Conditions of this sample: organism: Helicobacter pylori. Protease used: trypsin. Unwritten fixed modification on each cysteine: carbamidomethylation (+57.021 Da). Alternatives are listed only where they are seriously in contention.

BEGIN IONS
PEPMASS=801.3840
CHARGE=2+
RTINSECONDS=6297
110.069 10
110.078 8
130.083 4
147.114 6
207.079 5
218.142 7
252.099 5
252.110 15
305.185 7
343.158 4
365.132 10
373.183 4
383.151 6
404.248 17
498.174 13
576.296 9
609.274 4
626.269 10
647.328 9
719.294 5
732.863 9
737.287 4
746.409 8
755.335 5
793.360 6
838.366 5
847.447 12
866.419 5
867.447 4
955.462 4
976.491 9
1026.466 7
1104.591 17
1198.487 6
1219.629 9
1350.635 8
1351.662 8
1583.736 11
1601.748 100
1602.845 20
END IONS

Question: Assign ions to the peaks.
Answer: y1 (147.114) | y3 (305.185) | y4 (404.248) | y6 (576.296) | y7 (647.328) | y8 (746.409) | y9 (847.447) | y10 (976.491) | y11 (1104.591) | y12 (1219.629) | y13 (1350.635) | y14^2 (732.863) | b2 (252.110) | b3 (383.151) | b4 (498.174) | b5 (626.269) | b9 (1026.466) | b3-H2O (365.132) | b7-H2O (838.366) | p (1601.748) | imm(H) (110.069)

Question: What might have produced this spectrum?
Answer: {"HNMDKETVAGDVSAK": "99%"}

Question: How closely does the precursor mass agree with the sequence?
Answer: Error +1.2 ppm vs. calculated m/z 801.3830.

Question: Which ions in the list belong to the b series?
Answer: b2, b3, b4, b5 and b9.